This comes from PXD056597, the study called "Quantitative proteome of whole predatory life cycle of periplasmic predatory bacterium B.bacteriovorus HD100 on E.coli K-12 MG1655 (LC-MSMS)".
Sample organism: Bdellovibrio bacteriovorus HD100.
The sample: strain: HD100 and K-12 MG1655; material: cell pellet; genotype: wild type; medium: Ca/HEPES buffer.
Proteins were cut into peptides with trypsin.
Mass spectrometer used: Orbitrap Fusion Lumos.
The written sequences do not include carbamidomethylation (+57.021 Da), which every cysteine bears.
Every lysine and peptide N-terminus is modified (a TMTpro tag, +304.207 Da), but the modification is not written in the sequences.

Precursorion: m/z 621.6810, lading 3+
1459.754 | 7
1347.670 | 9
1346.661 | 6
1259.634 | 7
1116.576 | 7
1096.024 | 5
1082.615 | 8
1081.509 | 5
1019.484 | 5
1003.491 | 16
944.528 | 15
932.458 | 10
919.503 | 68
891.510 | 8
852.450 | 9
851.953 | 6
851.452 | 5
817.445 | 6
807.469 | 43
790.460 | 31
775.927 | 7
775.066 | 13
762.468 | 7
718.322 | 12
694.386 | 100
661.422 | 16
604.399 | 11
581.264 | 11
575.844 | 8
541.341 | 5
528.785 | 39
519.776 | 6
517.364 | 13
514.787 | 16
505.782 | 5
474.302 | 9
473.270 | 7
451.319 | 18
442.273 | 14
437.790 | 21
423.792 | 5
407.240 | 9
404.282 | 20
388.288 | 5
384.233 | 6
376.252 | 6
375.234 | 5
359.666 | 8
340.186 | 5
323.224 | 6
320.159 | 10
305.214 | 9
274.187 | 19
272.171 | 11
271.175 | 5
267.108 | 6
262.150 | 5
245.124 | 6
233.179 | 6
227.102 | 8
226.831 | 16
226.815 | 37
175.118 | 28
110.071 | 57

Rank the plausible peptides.
VLSGEEHIGYVISR (99%)

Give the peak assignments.
Imm-H at 110.071, y1 at 175.118, y2-NH3 at 245.124, y2 at 262.150, int EH at 267.108, intact tag at 305.214, int GYV at 320.159, y3 at 375.234, b1 at 404.282, y4 at 474.302, b2 at 517.364, b7-H2O++ at 519.776, b7++ at 528.785, b3 at 604.399, b4 at 661.422, y6 at 694.386, a5 at 762.468, b5 at 790.460, y7 at 807.469, a6 at 891.510, b6 at 919.503, y8 at 944.528, y11 at 1259.634, y12 at 1346.661, y12 iso1 at 1347.670, y13 at 1459.754